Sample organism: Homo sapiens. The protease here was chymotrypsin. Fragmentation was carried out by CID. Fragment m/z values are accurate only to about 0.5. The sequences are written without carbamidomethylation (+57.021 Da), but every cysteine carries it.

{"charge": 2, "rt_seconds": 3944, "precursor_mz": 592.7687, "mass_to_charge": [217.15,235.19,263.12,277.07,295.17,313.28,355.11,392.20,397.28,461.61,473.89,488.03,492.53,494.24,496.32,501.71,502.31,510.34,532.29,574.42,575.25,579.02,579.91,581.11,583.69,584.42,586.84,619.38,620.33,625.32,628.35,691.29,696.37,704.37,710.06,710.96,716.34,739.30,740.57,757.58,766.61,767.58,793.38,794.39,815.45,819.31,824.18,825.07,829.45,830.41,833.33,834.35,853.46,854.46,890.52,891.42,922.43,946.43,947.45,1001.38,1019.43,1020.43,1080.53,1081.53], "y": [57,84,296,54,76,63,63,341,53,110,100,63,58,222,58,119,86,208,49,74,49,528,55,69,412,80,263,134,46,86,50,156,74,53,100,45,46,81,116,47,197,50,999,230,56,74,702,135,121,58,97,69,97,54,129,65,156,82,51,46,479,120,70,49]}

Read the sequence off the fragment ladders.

For precursor m/z 592.7687 and charge 2+: neutral mass 1183.523 Da.

Reading the y ions from the C-terminus, with water plus a proton (19.018) as the start:
y2 295.17: +276.15 = maybe E + F, or E + M(+15.99), or L/I + Y; order not shown
y4 494.24: +199.07 = maybe A + K/Q; order not shown
y5 625.32: +131.08 = M
y6 696.37: +71.05 = A
y7 793.38: +97.01 = P
y8 922.43: +129.05 = E
From the final y ion to the full peptide (MH+): 262.10 = maybe D + F, or D + M(+15.99), or M + M, or V + Y; order not shown

From a start of one proton (1.007), the b ions read from the N-terminal end:
b2 263.12: +262.11 = maybe D + F, or D + M(+15.99), or M + M, or V + Y; order not shown
b3 392.20: +129.08 = E
b ion 691.29: +299.09 = maybe L/I + W; order not shown
b ion 819.31: +128.02 = K/Q
b ion 890.52: +71.21 = A
b ion 1019.43: +128.91 = E
Final b -> MH+ less water: 147.09 = F

That gives [262.11 Da]EPAM(K/Q)AEF; these steps do not settle the rest.

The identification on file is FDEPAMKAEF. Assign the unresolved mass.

The gap of 262.11 is FD, calculated 262.095.
The peptide's calculated mass is 1183.522 Da.

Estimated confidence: high, 99%
Fragment annotation: 235.19 (a(2)), 263.12 (b(2)), 277.07 (y(2)-H2O), 295.17 (y(2)), 313.28 (y(5)²⁺), 392.20 (b(3)), 397.28 (y(7)²⁺), 494.24 (y(4)), 510.34 (b(9)²⁺ or y(9)-H2O²⁺), 532.29 (a(5)), 583.69 (precursor-H2O²⁺), 625.32 (y(5)), 691.29 (b(6)), 696.37 (y(6)), 793.38 (y(7)), 794.39 (y(7)+i), 819.31 (b(7)), 890.52 (b(8)), 891.42 (b(8)+i), 922.43 (y(8)), 1001.38 (b(9)-H2O), 1019.43 (b(9))